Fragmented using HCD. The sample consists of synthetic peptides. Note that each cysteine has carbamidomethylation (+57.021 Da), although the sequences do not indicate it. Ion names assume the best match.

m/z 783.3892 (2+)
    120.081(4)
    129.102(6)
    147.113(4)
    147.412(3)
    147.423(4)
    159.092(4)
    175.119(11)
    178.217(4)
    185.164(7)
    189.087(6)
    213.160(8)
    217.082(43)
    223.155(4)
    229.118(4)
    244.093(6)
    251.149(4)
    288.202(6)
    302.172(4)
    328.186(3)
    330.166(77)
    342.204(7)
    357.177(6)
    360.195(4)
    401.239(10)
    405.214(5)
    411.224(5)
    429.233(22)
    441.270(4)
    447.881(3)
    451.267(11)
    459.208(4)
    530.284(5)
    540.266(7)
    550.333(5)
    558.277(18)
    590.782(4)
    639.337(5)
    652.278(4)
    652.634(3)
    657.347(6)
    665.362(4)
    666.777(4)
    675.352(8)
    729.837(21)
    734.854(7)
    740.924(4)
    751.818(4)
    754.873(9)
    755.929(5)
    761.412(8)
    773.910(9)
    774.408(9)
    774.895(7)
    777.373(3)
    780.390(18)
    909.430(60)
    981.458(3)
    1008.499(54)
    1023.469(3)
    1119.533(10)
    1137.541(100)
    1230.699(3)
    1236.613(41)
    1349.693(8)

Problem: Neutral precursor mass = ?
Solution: With 1.00728 as the proton mass, (m/z − 1.00728) × 2 = 1564.764 Da.

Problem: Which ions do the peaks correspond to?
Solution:
  175.119 y1
  288.202 y2
  451.267 y3
  550.333 y4
  665.362 y5
  780.390 y6
  909.430 y7
  1008.499 y8
  1137.541 y9
  1236.613 y10
  1349.693 y11
  675.352 y11++
  217.082 b2
  330.166 b3
  429.233 b4
  558.277 b5
  657.347 b6
  1119.533 y9-H2O
  411.224 b4-H2O
  540.266 b5-H2O
  639.337 b6-H2O
  189.087 a2
  302.172 a3
  401.239 a4
  530.284 a5
  185.164 int(LV-CO)
  213.160 int(LV)
  229.118 int(VE)
  328.186 int(VEV)
  342.204 int(ELV)
  441.270 int(LVEV)

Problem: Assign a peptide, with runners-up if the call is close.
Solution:
1) SELVEVEDDVYLR (confidence 99%)

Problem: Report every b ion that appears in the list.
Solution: b2, b3, b4, b5 and b6.